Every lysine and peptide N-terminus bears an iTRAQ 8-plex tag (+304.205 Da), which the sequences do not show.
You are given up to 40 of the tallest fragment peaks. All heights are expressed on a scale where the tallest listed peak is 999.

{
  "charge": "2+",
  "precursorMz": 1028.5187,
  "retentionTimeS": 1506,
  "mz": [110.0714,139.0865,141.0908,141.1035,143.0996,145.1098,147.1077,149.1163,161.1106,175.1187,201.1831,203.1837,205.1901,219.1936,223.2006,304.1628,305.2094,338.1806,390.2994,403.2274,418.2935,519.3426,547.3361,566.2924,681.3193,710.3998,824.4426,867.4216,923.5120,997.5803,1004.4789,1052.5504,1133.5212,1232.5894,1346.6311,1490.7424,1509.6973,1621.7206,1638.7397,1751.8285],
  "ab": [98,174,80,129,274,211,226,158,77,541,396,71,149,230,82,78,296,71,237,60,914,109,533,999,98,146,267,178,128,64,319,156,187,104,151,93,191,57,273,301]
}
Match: IEYNVEHSVDYVER
Estimated confidence: 99%
PTMs: only the fixed ones
Monoisotopic mass: 2055.0216 Da
Error: +0.6 ppm
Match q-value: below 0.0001
Observed mass: 2055.023 Da
Peak identities:
* 110.07 = imm. H
* 175.12 = y1
* 304.16 = y2
* 305.21 = cleaved tag
* 390.30 = a1
* 403.23 = y3
* 418.29 = b1
* 519.34 = a2
* 547.34 = b2
* 566.29 = y4
* 681.32 = y5
* 710.40 = b3
* 824.44 = b4
* 867.42 = y7
* 923.51 = b5
* 1004.48 = y8
* 1052.55 = b6
* 1133.52 = y9
* 1232.59 = y10
* 1346.63 = y11
* 1490.74 = b10
* 1509.70 = y12
* 1621.72 = y13-NH3
* 1638.74 = y13

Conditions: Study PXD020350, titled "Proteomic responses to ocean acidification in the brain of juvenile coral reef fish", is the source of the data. The material is from Acanthochromis polyacanthus. The proteins were cleaved with trypsin. The instrument in this experiment was Q Exactive HF.